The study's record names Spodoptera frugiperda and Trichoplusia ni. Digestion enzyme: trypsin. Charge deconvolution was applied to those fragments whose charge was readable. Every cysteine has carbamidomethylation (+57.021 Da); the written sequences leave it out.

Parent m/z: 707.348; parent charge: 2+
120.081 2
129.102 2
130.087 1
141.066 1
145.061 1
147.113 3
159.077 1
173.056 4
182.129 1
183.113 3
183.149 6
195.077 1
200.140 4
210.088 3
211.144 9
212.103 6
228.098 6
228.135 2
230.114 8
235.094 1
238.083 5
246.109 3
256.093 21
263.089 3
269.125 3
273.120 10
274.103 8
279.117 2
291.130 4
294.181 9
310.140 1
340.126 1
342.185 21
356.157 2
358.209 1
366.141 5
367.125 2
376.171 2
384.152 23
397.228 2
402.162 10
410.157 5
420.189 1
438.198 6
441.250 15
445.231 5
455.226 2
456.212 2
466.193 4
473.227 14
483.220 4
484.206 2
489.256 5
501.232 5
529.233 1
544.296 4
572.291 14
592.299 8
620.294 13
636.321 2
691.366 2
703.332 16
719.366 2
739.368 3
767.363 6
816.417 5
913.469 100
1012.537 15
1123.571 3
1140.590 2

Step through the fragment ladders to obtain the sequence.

With m/z 707.348 and charge 2+, the precursor has a neutral mass of 1412.681 Da.

From a start of water plus a proton (19.018), the y ions read from the C-terminal end:
y1 147.113: +128.095 = K
y2 294.181: +147.068 = F
y3 441.250: +147.069 = F
y4 572.291: +131.041 = M
y5 703.332: +131.041 = M
y6 816.417: +113.085 = L/I
y7 913.469: +97.052 = P
y8 1012.537: +99.068 = V
y9 1140.590: +128.053 = Q
Whole peptide (MH+) minus the last y ion: 273.10 = a gap consistent with C(+57.02) + L/I, or S + W

b ladder as read from the N-terminus, with a proton (1.007) as the base:
b2 173.056: +172.049 = a gap consistent with D + G
b3 274.103: +101.047 = T
b4 402.162: +128.059 = Q
b5 501.232: +99.070 = V

These singly charged ions give only part of the sequence: (172.049 Da)TQVPLMMFFK. Read L as L or I.

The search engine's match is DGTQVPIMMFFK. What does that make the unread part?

The gap of 172.049 is DG, calculated 172.048.
Whole peptide: calculated 1412.683 Da, measured 1412.681.

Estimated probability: 99%
Annotated peaks:
  120.08 imm. F
  129.10 y1-18
  130.09 y1-17
  141.07 GT-18 internal
  145.06 a2
  147.11 y1
  159.08 GT internal
  173.06 b2
  183.15 PI-28 internal
  200.14 QV-28 internal
  211.14 PI internal
  212.10 TQ-18 internal
  228.14 QV internal
  230.11 TQ internal
  235.09 MM-28 internal
  246.11 a3
  256.09 b3-18
  263.09 MM internal
  274.10 b3
  279.12 MF internal
  294.18 y2
  342.19 PIM internal
  376.17 IMM internal
  384.15 b4-18
  402.16 b4
  410.16 MMF internal
  441.25 y3
  473.23 PIMM internal
  483.22 b5-18
  484.21 b5-17
  501.23 b5
  572.29 y4
  620.29 PIMMF internal
  703.33 y5
  767.36 PIMMFF internal
  816.42 y6
  913.47 y7
  1012.54 y8
  1123.57 y9-17
  1140.59 y9